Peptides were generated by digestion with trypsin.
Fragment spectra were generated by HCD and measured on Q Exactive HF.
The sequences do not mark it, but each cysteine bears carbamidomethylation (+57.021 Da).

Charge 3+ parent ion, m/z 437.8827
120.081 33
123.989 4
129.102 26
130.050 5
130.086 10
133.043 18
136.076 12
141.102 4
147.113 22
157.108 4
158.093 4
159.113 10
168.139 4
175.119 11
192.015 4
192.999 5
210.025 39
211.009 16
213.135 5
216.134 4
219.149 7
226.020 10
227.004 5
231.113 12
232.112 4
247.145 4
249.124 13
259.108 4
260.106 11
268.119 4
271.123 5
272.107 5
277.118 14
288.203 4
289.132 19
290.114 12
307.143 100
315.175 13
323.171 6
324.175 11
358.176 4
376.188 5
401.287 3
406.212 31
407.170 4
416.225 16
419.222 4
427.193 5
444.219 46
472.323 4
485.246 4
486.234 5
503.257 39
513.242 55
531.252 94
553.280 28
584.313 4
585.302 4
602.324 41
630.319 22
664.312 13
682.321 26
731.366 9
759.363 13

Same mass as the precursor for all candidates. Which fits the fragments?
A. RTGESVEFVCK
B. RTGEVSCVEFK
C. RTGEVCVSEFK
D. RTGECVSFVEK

Answer: A

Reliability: high
Fragment matches: immonium F (120.081), y1-H2O+ (129.102), y1-NH3+ (130.086), immonium C(cam) (133.043), y1+ (147.113), b3++ (158.093), internal-FV-CO (219.149), internal-VC-CO (232.112), internal-FV (247.145), internal-EF-CO (249.124), internal-EF-H2O (259.108), internal-VC (260.106), internal-EF (277.118), y2-H2O+ (289.132), y2-NH3+ (290.114), y2+ (307.143), b3+ (315.175), internal-VEF-H2O (358.176), internal-VEF (376.188), y3+ (406.212), a4+ (416.225), b4-NH3+ (427.193), b4+ (444.219), b9++ (503.257), b5-H2O+ (513.242), b5+ (531.252), y4+ (553.280), a6+ (602.324), b6+ (630.319), y5-H2O+ (664.312), y5+ (682.321), a7+ (731.366), b7+ (759.363)